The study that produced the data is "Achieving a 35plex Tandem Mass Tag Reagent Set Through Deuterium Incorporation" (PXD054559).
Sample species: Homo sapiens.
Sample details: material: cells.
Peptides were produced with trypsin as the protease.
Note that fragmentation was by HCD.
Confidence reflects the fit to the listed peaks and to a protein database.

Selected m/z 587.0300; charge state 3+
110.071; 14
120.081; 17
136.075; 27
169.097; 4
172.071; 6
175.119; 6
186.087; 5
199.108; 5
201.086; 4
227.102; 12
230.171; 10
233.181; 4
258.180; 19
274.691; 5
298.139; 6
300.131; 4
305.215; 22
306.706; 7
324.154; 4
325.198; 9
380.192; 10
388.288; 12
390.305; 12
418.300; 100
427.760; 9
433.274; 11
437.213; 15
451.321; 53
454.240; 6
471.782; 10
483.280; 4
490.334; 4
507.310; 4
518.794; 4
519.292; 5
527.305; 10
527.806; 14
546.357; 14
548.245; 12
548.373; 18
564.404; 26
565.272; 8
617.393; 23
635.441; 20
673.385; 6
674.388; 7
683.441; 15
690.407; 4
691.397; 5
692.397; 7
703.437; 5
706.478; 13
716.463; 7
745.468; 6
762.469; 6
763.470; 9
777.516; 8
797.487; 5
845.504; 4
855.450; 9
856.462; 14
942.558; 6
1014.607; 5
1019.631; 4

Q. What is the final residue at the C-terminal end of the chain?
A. Lysine (K).

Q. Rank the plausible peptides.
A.
- [+304.2071]-IPPANGQAAAIK[+304.2071], 99%

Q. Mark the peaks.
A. 451.32 [y1] | 564.40 [y2] | 635.44 [y3] | 706.48 [y4] | 777.52 [y5] | 418.30 [b1] | 683.44 [b4] | 797.49 [b5] | 390.31 [a1] | 300.13 [int NGQ] | 380.19 [int PPAN] | 437.21 [int PPANG] | 565.27 [int PPANGQ] | 305.22 [whole tag]